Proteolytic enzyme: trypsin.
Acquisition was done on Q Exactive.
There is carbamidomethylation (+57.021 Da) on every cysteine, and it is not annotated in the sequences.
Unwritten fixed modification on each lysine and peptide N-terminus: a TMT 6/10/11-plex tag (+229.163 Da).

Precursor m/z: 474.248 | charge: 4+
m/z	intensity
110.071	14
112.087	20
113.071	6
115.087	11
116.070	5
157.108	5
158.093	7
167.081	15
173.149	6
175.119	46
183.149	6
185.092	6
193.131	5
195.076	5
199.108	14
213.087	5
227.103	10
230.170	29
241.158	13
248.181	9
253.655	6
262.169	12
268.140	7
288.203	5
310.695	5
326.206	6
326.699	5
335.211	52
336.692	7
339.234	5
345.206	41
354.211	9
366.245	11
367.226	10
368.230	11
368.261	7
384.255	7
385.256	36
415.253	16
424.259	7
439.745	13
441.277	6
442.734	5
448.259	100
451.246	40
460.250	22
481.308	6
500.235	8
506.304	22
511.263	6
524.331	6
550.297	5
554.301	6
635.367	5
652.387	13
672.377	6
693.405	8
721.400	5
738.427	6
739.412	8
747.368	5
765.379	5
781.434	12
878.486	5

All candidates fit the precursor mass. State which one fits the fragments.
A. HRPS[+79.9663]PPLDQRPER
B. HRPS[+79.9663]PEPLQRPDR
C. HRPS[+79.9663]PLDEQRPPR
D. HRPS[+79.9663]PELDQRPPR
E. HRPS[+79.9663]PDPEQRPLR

HRPS[+79.9663]PDPEQRPLR (E).

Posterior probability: 0.99
Labelled peaks: y1+ at 175.119, y2+ at 288.203, y3+ at 385.256, y3++ at 193.131, y5++ at 335.211, y7++ at 448.259, y9++ at 554.301, b1+ at 367.226, b2++ at 262.169, b3++ at 310.695, b6++ at 500.235, y1-H2O+ at 157.108, y1-NH3+ at 158.093, y3-NH3+ at 368.230, y4-NH3+ at 524.331, y5-NH3+ at 652.387, y5-NH3++ at 326.699, y6-NH3+ at 781.434, y7-NH3+ at 878.486, y7-NH3++ at 439.745, b2-NH3+ at 506.304, b2-NH3++ at 253.655, b4-H3PO4++ at 345.206, b6-H3PO4++ at 451.246, a1+ at 339.234, internal-PD-CO at 185.092, internal-PE-CO at 199.108, internal-PD at 213.087, internal-PE at 227.103, internal-PEQR at 511.263, internal-PEQRPL at 721.400, imm H at 110.071, imm R-NH3 at 112.087, whole tag at 230.170